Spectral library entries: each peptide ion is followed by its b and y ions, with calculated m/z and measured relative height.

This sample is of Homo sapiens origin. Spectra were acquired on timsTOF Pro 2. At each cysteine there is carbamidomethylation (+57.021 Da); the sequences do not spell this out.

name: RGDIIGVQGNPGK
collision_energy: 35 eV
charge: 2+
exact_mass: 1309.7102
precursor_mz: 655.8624
mzs: [214.130, 301.187, 329.157, 415.230, 442.241, 472.251, 555.325, 600.310, 612.346, 699.378, 711.415, 756.400, 839.473, 869.484, 896.495, 982.568, 1010.538, 1107.591, 1154.616, 1164.612]
intensities: [30, 64, 53, 49, 25, 55, 49, 51, 100, 53, 79, 31, 55, 46, 57, 15, 90, 38, 26, 50]
annotation: ["b2", "y3", "b3", "y4", "b4", "y5", "b5", "y6", "b6", "y7", "b7", "y8", "b8", "y9", "b9", "y10", "b10", "b11", "y12", "b12"]

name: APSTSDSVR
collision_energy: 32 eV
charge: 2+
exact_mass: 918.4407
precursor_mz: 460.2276
mzs: [274.187, 361.219, 476.246, 563.278, 664.326, 745.336, 751.358]
intensities: [57, 41, 100, 67, 54, 35, 48]
annotation: ["y2", "y3", "y4", "y5", "y6", "b8", "y7"]

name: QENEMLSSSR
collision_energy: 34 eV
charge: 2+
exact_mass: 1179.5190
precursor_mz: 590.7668
mzs: [349.183, 436.215, 549.299, 680.340, 809.382, 832.351, 923.425, 1052.468]
intensities: [87, 32, 89, 100, 64, 29, 50, 21]
annotation: ["y3", "y4", "y5", "y6", "y7", "b7", "y8", "y9"]

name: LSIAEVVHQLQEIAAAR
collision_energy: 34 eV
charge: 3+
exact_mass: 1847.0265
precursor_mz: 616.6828
mzs: [388.230, 500.283, 568.812, 630.357, 758.416, 767.920, 824.462, 867.979, 871.500, 999.558, 1136.617]
intensities: [55, 50, 81, 77, 23, 60, 50, 60, 45, 41, 100]
annotation: ["y4", "y9 2+", "y10 2+", "y6", "y7", "y14 2+", "y15 2+", "y16 2+", "y8", "y9", "y10"]